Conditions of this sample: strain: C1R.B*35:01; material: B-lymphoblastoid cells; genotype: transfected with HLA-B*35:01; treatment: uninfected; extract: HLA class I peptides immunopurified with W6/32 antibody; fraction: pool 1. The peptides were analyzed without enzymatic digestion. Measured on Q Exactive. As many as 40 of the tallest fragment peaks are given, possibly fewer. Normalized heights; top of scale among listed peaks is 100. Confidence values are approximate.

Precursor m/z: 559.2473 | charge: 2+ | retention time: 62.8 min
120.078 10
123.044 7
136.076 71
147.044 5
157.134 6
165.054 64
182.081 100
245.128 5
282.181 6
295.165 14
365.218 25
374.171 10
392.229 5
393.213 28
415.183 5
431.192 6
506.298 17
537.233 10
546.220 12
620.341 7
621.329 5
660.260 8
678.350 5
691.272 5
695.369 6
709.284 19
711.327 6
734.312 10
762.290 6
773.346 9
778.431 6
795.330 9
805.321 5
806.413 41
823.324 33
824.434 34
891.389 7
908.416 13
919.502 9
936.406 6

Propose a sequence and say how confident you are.
1. YPFEGDNIY [near certain]

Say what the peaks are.
mz,ion
136.076,immonium Y
182.081,y1
245.128,int(PF)
295.165,y2
374.171,int(PFE)
431.192,int(PFEG)
537.233,b4
546.220,int(PFEGD)
660.260,int(PFEGDN)
691.272,b6-H2O
709.284,b6
795.330,a7
805.321,b7-H2O
823.324,b7
908.416,a8
936.406,b8

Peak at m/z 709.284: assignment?
m/z 709.284 represents b6, namely the first 6 residues (YPFEGD), charge 1+.

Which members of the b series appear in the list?
b4, b6, b7 and b8.

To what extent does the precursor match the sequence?
Computed m/z 559.2455, giving +3.3 ppm error.

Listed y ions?
y1 and y2.